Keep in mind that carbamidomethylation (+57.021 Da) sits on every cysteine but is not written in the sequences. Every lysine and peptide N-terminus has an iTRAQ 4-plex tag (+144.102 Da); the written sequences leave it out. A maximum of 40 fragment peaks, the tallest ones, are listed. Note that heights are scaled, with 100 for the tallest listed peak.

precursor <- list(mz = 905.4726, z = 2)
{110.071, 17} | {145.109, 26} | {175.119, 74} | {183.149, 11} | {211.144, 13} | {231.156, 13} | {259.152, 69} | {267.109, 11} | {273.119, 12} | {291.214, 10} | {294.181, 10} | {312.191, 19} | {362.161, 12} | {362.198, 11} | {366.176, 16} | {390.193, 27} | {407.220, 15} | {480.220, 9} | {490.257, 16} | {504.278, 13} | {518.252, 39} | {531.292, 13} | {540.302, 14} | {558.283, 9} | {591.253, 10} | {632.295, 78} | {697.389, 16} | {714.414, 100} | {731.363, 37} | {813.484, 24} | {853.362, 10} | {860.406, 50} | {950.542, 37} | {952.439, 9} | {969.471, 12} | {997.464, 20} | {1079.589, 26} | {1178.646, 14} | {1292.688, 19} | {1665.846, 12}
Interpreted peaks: y1+ +R at 175.12 | y4+ +TLD at 504.28 | y6+ +PL at 714.41 | y7+ +V at 813.48 | y8+ +H at 950.54 | y9+ +E at 1079.59 | y10+ +V at 1178.65 | y11+ +N at 1292.69 | b1+ +N at 259.15 | b2+ +M at 390.19 | b3+ +Q at 518.25 | b4+ +N at 632.30 | b5+ +V at 731.36 | b6+ +E at 860.41 | b7+ +H at 997.46 | y2-NH3+ at 273.12 | y6-NH3+ at 697.39 | y9-H2O++ at 531.29 | a1+ at 231.16 | a2+ at 362.20 | a3+ at 490.26 | a7+ at 969.47 | int. PL-CO at 183.15 | int. PL at 211.14 | int. EH at 267.11 | int. PLT-H2O at 294.18 | int. PLT at 312.19 | int. VEH at 366.18 | int. NVEH at 480.22 | int. PLTLD at 540.30 | H immonium at 110.07 | intact tag at 145.11
Top hit: NMQNVEHVPLTLDR
Confidence: 99%
PTMs: only the fixed ones | Elemental formula: C74[13C]3H128N23[15N]O24S | Calculated monoisotopic mass: 1808.9325 Da | Error: -1.0 ppm | Share of listed intensity explained: 91% | Cleavages seen: 10 of 13 | Protein: Proteasome subunit beta type-1 (Psmb1, O09061) | Location: 184-197 | Order taken from the database: P9-L10, T11-D13

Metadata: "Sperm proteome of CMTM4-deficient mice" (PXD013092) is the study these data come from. The sample was prepared from Mus musculus. Experimental condition: material: sperm; itraq mix: Cmtm4 knockout and wild type. The protease used was trypsin. Spectrometer: Q Exactive.